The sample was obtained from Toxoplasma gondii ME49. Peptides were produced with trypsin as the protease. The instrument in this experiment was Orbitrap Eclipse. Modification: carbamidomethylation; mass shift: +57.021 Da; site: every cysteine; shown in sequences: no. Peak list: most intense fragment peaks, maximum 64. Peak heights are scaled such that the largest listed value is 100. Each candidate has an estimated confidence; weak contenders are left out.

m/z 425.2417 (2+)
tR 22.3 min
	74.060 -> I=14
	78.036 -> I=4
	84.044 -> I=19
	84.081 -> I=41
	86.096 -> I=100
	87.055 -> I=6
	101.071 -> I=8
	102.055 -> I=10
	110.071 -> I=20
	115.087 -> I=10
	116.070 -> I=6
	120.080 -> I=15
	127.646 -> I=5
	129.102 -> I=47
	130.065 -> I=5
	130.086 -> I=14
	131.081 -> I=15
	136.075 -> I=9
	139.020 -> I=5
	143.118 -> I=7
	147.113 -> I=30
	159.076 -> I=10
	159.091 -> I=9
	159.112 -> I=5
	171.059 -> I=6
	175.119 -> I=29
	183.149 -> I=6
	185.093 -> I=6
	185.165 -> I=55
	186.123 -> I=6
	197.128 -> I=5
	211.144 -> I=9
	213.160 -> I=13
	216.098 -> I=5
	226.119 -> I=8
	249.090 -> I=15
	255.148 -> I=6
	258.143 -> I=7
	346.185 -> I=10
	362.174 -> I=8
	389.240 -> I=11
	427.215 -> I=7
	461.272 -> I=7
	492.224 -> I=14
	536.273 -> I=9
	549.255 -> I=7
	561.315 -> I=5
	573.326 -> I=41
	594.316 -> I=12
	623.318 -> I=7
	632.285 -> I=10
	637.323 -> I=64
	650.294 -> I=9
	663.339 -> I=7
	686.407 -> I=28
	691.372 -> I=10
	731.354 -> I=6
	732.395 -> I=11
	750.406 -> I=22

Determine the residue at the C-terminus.
K (lysine).

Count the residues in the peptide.
Peptide length = 7 residues.

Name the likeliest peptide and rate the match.
* VLTM[+15.9949]LEK - almost certain

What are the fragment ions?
{"147.11": "y1", "389.24": "y3", "536.27": "y4", "637.32": "y5", "750.41": "y6", "213.16": "b2", "129.10": "y1-H2O", "130.09": "y1-NH3", "258.14": "y2-H2O", "573.33": "y5-CH4SO", "686.41": "y6-CH4SO", "732.40": "y6-H2O", "185.17": "a2", "362.17": "LTM[+15.9949] internal", "74.06": "T immonium", "84.04": "E-H2O immonium", "84.08": "K-NH3 immonium", "86.10": "L/I immonium", "102.06": "E immonium"}

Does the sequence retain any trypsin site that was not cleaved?
No site was missed.

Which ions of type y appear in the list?
y1, y3, y4, y5 and y6.

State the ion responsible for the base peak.
For m/z 86.096, the assignment is L/I immonium: the immonium ion of leucine or isoleucine.